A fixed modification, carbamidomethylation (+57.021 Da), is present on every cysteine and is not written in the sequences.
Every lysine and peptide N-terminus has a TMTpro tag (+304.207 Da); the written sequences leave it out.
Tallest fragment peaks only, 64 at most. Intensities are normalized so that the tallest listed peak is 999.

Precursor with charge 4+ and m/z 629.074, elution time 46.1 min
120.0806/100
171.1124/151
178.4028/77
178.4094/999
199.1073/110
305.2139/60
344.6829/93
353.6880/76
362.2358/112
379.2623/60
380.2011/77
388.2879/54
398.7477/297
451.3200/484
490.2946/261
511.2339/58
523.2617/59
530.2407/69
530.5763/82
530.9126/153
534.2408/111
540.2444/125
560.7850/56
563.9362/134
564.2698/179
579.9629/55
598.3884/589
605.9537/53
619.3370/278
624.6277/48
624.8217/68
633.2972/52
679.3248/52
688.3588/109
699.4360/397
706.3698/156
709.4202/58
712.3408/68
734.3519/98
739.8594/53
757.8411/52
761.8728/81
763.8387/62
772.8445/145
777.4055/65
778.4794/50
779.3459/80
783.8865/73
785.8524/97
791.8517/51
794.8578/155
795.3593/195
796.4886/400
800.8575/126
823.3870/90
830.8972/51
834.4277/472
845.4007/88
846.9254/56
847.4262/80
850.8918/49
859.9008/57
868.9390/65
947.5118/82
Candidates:
1. GQESAGIVTSDGSSVPTFK with a calcium ion in place of two protons (+37.947 Da) (unlocalised) - good
Protein match: Amidophosphoribosyltransferase (PPAT, Q06203)
Location: 44-62
Peak annotations: 451.3200 is y1, 598.3884 is y2, 699.4360 is y3, 796.4886 is y4, 398.7477 is y4^2, 734.3519 is y11^2, 783.8865 is y12^2, 868.9390 is y14^2, 362.2358 is b1, 490.2946 is b2, 619.3370 is b3, 706.3698 is b4, 777.4055 is b5, 834.4277 is b6, 947.5118 is b7, 778.4794 is y4-H2O, 688.3588 is b4-H2O, 624.8217 is parent-NH3^4, 171.1124 is int(GI), 199.1073 is int(PT), 120.0806 is imm. F, 305.2139 is cleaved tag

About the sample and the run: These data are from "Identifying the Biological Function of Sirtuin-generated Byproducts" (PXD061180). Sample origin: Homo sapiens. Conditions of this sample: strain: HCT116; material: cell lysate; extract: soluble fraction after 48-58 °C heat gradient; multiplexed treatments: water control, O-acetyl-ADP-ribose, ADP-ribose, nicotinamide, NAD, AMP (1 mM each). Cleaved with trypsin. Run on Orbitrap Fusion Lumos, fragmented with HCD.